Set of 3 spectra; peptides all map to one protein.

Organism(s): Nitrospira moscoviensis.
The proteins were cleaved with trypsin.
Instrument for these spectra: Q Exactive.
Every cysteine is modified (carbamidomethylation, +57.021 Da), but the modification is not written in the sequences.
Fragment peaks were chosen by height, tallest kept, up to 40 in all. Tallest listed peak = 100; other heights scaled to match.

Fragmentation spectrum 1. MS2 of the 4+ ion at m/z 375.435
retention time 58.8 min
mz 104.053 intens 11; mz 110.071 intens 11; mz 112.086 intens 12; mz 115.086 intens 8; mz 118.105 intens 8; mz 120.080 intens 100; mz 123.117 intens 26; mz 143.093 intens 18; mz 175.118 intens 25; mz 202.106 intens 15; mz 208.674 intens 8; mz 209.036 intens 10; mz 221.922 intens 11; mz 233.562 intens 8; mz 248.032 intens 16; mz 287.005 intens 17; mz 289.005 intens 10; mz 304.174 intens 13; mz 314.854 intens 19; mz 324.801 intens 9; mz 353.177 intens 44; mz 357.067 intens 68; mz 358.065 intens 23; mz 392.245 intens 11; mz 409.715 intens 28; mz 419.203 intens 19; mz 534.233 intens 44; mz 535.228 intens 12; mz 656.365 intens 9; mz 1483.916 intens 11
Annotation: 104.053 = immonium M | 112.086 = immonium R-NH3 | 120.080 = immonium F | 175.118 = y1+ | 304.174 = b2+ | 353.177 = y5++ | 409.715 = y6++ | 419.203 = b3+ | 534.233 = b4+
Proposed peptide: RFDDFLNEMRR
Confidence in the match: 99%

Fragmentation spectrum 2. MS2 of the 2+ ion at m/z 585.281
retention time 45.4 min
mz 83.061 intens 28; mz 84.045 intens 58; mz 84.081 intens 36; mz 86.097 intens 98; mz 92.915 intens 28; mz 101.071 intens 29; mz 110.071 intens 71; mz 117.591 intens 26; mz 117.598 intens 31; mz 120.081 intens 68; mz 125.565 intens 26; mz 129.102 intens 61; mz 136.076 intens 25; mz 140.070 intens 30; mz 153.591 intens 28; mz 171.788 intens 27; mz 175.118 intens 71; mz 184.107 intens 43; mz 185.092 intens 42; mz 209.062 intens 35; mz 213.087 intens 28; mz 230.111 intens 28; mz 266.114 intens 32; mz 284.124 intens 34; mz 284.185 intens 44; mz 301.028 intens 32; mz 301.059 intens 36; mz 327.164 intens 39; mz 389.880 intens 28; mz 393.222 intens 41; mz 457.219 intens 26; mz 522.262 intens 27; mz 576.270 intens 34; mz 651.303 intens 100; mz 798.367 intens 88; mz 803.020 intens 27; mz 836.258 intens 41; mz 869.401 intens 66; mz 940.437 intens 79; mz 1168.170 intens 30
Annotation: 84.045 = immonium E-H2O | 101.071 = a1+ | 120.081 = immonium F | 175.118 = y1+ | 213.087 = b2-NH3+ | 230.111 = b2+ | 284.124 = b3-NH3+ | 393.222 = y3+ | 522.262 = y4+ | 576.270 = prec-H2O++ | 651.303 = y5+ | 798.367 = y6+ | 869.401 = y7+ | 940.437 = y8+
Proposed peptide: QTAAFEEFAR
Confidence in the match: 99%

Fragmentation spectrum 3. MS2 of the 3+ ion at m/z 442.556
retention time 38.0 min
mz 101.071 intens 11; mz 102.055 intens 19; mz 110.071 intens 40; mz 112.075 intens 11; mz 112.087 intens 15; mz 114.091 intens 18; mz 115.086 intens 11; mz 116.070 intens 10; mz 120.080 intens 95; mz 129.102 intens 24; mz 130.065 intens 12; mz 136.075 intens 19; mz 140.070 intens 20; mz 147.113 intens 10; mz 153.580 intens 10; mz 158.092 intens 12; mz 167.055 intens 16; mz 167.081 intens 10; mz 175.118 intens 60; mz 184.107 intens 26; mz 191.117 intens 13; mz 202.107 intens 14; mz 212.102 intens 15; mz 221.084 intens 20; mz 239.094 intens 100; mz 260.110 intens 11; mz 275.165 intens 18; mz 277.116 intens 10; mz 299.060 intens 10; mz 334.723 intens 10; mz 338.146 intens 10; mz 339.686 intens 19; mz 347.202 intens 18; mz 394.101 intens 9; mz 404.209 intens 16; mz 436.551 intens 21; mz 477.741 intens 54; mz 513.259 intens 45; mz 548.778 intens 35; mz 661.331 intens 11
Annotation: 101.071 = a1+ | 102.055 = immonium E | 112.087 = immonium R-NH3 | 120.080 = immonium F | 158.092 = y1-NH3+ | 175.118 = y1+ | 212.102 = b2-H2O+ | 275.165 = y4++ | 277.116 = internal-FE | 339.686 = y5++ | 404.209 = y6++ | 436.551 = prec-H2O+++ | 477.741 = y7++ | 513.259 = y8++ | 548.778 = y9++
Proposed peptide: QTAAFEEFARR
Confidence in the match: 99%

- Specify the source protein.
  Putative dCTP deaminase (NITMOv2_3786, A0A0K2GHR9).

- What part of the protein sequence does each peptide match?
  RFDDFLNEMRR (199-209), QTAAFEEFAR (210-219), QTAAFEEFARR (210-220).

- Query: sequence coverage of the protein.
  Residue count: 22 covered of 304 total (7%).